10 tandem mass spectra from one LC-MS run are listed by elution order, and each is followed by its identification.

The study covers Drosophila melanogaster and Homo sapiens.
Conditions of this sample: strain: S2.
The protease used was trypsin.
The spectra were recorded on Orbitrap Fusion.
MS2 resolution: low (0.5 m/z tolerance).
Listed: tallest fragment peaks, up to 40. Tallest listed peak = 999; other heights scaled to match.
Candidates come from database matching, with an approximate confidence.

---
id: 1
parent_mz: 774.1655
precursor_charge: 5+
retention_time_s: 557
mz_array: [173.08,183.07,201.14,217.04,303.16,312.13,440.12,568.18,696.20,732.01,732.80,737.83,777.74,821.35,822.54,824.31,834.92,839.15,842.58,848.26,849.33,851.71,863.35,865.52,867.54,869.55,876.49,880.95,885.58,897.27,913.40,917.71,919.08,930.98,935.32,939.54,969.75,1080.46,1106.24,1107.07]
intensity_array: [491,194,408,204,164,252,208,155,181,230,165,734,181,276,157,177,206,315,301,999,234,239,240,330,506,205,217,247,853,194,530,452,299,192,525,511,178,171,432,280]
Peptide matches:
  LSEANANNM[+15.9949]NHLPPHPQQQHQQQQQQQQQHQR: very likely, 90%
Monoisotopic mass: 3865.7912 Da; Explained intensity: 40%; Source protein: SANT domain protein SMRTER (Smr, Q9U4I2); Location: 422-453
Marked peaks:
m/z 173.08: a2
m/z 183.07: b2-H2O
m/z 201.14: b2
m/z 303.16: y2
m/z 312.13: b3-H2O
m/z 440.12: y3
m/z 568.18: y4 or b6-H2O
m/z 696.20: y5
m/z 737.83: y17^3
m/z 824.31: y6
m/z 848.26: y20^3
m/z 865.52: y13^2
m/z 969.75: y23^3
m/z 1080.46: y8
m/z 1106.24: y17^2

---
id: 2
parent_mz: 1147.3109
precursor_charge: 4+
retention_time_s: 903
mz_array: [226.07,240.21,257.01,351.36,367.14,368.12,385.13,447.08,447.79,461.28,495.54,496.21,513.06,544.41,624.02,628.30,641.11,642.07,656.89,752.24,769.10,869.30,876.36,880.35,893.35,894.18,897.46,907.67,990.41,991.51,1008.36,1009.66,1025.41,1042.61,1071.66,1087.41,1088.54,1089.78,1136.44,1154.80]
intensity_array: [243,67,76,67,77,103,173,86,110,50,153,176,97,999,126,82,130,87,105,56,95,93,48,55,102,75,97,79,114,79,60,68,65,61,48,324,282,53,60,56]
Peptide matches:
  QQQQQQQQQQQQQQQQQQQQQQQLSQPQPPPPAPQQQK: very likely, 90%
Monoisotopic mass: 4585.2155 Da; Explained intensity: 75%; Source protein: Smrter, isoform G (Smr, M9PGZ8); Location: 1806-1843
Marked peaks:
m/z 367.14: b3-H2O
m/z 368.12: b3-NH3
m/z 385.13: b3 or y3-H2O
m/z 447.08: y8^2
m/z 495.54: y9^2
m/z 513.06: b4
m/z 544.41: y10^2
m/z 624.02: b5-NH3
m/z 628.30: y5
m/z 641.11: b5
m/z 656.89: y12^2
m/z 752.24: b6-NH3
m/z 769.10: b6
m/z 869.30: a7
m/z 876.36: y8-NH3
m/z 880.35: b7-NH3
m/z 893.35: y8
m/z 894.18: y8 M+1
m/z 897.46: b7 or b14^2
m/z 990.41: y9
m/z 991.51: y9 M+1
m/z 1008.36: b8-NH3
m/z 1025.41: b8
m/z 1087.41: y10
m/z 1088.54: y10 M+1
m/z 1136.44: b9-NH3

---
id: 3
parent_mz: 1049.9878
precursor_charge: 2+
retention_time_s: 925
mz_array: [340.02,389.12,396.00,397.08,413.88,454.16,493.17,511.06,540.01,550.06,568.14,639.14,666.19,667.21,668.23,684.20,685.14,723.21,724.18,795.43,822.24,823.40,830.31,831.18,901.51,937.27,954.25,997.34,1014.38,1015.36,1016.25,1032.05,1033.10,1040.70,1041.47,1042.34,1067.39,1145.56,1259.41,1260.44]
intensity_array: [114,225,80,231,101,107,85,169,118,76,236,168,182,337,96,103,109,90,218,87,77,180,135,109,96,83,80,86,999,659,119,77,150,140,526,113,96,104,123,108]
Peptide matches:
  QGGGGGGGGVGVGGMPSGGGGGGVGNAK: very likely, 90%
Monoisotopic mass: 2097.9610 Da; Explained intensity: 70%; Source protein: Discs overgrown protein kinase (dco, O76324); Location: 413-440
Marked peaks:
m/z 340.02: b5-NH3
m/z 389.12: y4
m/z 396.00: b6-H2O
m/z 397.08: b6-NH3
m/z 454.16: b7-NH3
m/z 511.06: b8-NH3
m/z 568.14: b9-NH3
m/z 666.19: b10-H2O
m/z 667.21: b10-NH3
m/z 668.23: b10-NH3 M+1
m/z 684.20: b10
m/z 723.21: b11-H2O
m/z 724.18: b11-NH3
m/z 822.24: b12-H2O
m/z 823.40: b12-NH3
m/z 830.31: y11
m/z 937.27: b14-NH3
m/z 954.25: b14
m/z 997.34: y13-NH3
m/z 1014.38: y13
m/z 1015.36: y13 M+1
m/z 1067.39: b15-H2O
m/z 1145.56: y14
m/z 1259.41: y16
m/z 1260.44: y16 M+1

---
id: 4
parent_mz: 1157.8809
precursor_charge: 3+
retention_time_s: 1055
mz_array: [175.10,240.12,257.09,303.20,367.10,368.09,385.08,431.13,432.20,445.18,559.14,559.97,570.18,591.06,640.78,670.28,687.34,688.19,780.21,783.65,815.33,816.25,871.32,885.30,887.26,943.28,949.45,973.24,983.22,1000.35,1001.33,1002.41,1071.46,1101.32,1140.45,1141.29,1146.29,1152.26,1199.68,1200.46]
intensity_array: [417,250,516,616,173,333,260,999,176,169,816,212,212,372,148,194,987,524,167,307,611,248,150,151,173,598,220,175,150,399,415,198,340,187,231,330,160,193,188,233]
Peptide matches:
  QIVMHDYITSQQMQGQQQQQQQQQQQQR: near certain, 99%
Monoisotopic mass: 3470.6168 Da; Explained intensity: 61%; Source protein: Smrter, isoform G (Smr, M9PGZ8); Location: 2587-2614
Marked peaks:
m/z 175.10: y1
m/z 303.20: y2
m/z 431.13: y3
m/z 432.20: y3 M+1
m/z 559.14: y4
m/z 559.97: y4 M+1
m/z 670.28: y5-NH3
m/z 687.34: y5
m/z 688.19: y5 M+1
m/z 815.33: y6
m/z 816.25: y6 M+1
m/z 885.30: y14^2
m/z 887.26: b7
m/z 943.28: y7
m/z 949.45: y15^2
m/z 1000.35: b8
m/z 1071.46: y8
m/z 1101.32: b9
m/z 1199.68: y9

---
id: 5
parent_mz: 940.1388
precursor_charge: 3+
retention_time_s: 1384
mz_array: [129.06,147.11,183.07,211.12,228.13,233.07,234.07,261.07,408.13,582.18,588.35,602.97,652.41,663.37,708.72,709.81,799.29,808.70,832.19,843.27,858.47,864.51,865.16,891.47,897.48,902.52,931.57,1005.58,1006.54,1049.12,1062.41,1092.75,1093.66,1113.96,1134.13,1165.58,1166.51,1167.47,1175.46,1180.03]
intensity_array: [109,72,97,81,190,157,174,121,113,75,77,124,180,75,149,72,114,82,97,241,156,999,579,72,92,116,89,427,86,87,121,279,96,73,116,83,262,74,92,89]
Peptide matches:
  INPYM[+15.9949]SSPC[+57.0215]HVEVILTEKEELVSK: very likely, 90%
Monoisotopic mass: 2817.3929 Da; Explained intensity: 54%; Source protein: Large ribosomal subunit protein uL22 (RpL17, Q9W3W8); Location: 136-159
Marked peaks:
m/z 129.06: y1-H2O
m/z 147.11: y1
m/z 211.12: b2-NH3
m/z 228.13: b2
m/z 234.07: y2
m/z 588.35: y10^2
m/z 799.29: y14-H2O^2
m/z 808.70: y14^2
m/z 832.19: y7 or y21^3
m/z 864.51: y22^3
m/z 891.47: b23^3
m/z 902.52: y23^3
m/z 1005.58: y17^2
m/z 1049.12: y18^2 or b18-H2O^2
m/z 1062.41: y9
m/z 1092.75: y19^2
m/z 1166.51: y20^2
m/z 1175.46: y10

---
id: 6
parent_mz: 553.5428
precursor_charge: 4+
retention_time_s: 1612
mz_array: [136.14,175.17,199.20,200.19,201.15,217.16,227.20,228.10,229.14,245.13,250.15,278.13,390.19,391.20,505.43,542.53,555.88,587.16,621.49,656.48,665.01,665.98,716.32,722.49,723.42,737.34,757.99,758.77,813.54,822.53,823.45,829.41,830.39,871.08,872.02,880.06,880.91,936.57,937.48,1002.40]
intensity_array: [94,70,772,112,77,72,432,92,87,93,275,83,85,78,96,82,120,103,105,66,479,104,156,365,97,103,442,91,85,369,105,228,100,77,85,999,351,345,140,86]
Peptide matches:
  IIILDEADSMTHAAQSALRR: near certain, 99%
Monoisotopic mass: 2210.1478 Da; Explained intensity: 62%; Source protein: Replication factor C subunit 2 (Rfc37, Q9VX15); Location: 137-156
Marked peaks:
m/z 175.17: y1
m/z 199.20: a2
m/z 227.20: b2
m/z 505.43: y9^2
m/z 555.88: y10^2
m/z 587.16: y16^3
m/z 621.49: y11^2
m/z 665.01: y12^2
m/z 722.49: y13^2
m/z 757.99: y14^2
m/z 813.54: y15-H2O^2
m/z 822.53: y15^2
m/z 871.08: y16-H2O^2
m/z 880.06: y16^2
m/z 936.57: y17^2

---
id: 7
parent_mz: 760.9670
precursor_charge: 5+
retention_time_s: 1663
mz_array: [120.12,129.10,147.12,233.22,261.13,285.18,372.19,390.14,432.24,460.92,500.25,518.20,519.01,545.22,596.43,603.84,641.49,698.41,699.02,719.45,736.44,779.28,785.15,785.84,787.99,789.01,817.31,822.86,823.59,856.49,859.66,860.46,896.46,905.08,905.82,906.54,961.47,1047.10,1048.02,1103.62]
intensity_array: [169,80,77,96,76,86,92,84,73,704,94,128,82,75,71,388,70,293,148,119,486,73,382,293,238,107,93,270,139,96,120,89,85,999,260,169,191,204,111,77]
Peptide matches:
  SSNTQQFGDNQQLFLGNIPHHASEDDLREIFSR: very likely, 90%
Monoisotopic mass: 3799.7939 Da; Explained intensity: 65%; Source protein: Rasputin (rin, Q9NH72); Location: 483-515
Marked peaks:
m/z 120.12: Imm-F
m/z 147.12: a2
m/z 261.13: a3
m/z 372.19: b4-H2O
m/z 390.14: b4
m/z 460.92: y7^2
m/z 500.25: b5-H2O
m/z 518.20: b5
m/z 641.49: y16^3
m/z 698.41: y18^3
m/z 719.45: y12^2
m/z 736.44: y19^3
m/z 785.15: y20^3
m/z 787.99: y13^2
m/z 822.86: y21^3
m/z 856.49: y14^2
m/z 905.08: y15^2
m/z 961.47: y16^2 or b26^3
m/z 1047.10: y18^2
m/z 1103.62: y19^2

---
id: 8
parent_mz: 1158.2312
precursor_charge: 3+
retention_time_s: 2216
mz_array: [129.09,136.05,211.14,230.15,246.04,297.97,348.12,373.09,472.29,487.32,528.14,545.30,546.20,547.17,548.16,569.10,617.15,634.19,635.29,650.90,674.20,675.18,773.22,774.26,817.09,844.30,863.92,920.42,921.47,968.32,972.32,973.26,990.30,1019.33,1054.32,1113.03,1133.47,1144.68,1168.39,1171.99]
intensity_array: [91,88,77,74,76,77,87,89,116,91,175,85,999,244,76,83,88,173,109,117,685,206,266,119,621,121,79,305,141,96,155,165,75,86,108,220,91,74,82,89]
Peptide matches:
  FPQFNPIQTQVFNAVYNSDENVFVGAPTGSGK: very likely, 90%
Monoisotopic mass: 3471.6735 Da; Explained intensity: 71%; Source protein: U5 small nuclear ribonucleoprotein 200 kDa helicase (Brr2, Q9VUV9); Location: 1325-1356
Marked peaks:
m/z 136.05: Imm-Y
m/z 348.12: y4
m/z 373.09: b3
m/z 528.14: y6-H2O
m/z 546.20: y6
m/z 547.17: y6 M+1
m/z 617.15: y7 or b5-NH3
m/z 634.19: b5
m/z 650.90: b11^2
m/z 674.20: y8
m/z 675.18: y8 M+1
m/z 773.22: y9
m/z 774.26: y9 M+1
m/z 817.09: b14^2
m/z 844.30: b7
m/z 920.42: y10
m/z 921.47: y10 M+1
m/z 972.32: b8
m/z 1019.33: y11
m/z 1133.47: y12

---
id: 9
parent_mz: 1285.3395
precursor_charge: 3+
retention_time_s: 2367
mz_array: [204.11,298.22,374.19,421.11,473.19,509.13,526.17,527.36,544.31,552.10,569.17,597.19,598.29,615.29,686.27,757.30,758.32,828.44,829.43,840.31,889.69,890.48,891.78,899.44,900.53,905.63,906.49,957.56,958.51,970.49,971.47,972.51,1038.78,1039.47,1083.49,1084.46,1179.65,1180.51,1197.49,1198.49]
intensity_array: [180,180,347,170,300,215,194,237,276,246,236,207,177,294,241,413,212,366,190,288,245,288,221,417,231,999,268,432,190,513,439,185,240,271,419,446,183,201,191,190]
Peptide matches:
  SYTSMPVVHPININVNFMPSSPSASLLAAAAAAAVAVGK: very likely, 90%
Monoisotopic mass: 3852.9907 Da; Explained intensity: 59%
Marked peaks:
m/z 204.11: y2
m/z 374.19: y4
m/z 421.11: b4-H2O
m/z 473.19: y5
m/z 526.17: y6-H2O
m/z 544.31: y6
m/z 552.10: b5-H2O
m/z 597.19: y7-H2O
m/z 615.29: y7
m/z 686.27: y8
m/z 757.30: y9
m/z 758.32: y9 M+1
m/z 828.44: y10
m/z 829.43: y10 M+1
m/z 899.44: y11
m/z 900.53: y11 M+1
m/z 905.63: y21^2
m/z 957.56: b17^2
m/z 970.49: y12
m/z 1083.49: y13
m/z 1179.65: y14-NH3

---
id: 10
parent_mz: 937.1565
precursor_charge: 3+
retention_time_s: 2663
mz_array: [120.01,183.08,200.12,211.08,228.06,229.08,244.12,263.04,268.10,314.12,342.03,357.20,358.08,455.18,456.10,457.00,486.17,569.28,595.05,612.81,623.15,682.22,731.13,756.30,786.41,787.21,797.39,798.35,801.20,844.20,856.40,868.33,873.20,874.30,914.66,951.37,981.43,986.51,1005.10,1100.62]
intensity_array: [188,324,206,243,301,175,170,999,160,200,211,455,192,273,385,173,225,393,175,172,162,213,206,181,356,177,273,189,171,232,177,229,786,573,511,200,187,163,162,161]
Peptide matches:
  NLIDLIDLAPDLC[+57.0215]EDLLSSVDQPLK: very likely, 90%
Monoisotopic mass: 2808.4467 Da; Explained intensity: 35%; Source protein: F-actin-capping protein subunit beta (cpb, P48603); Location: 24-48
Marked peaks:
m/z 200.12: a2
m/z 211.08: b2-NH3
m/z 228.06: b2
m/z 357.20: y3
m/z 456.10: b4
m/z 569.28: b5
m/z 786.41: y7
m/z 787.21: y7 M+1
m/z 797.39: b7
m/z 856.40: y8-NH3 or b15^2
m/z 914.66: y16^2
m/z 981.43: b9
m/z 986.51: y9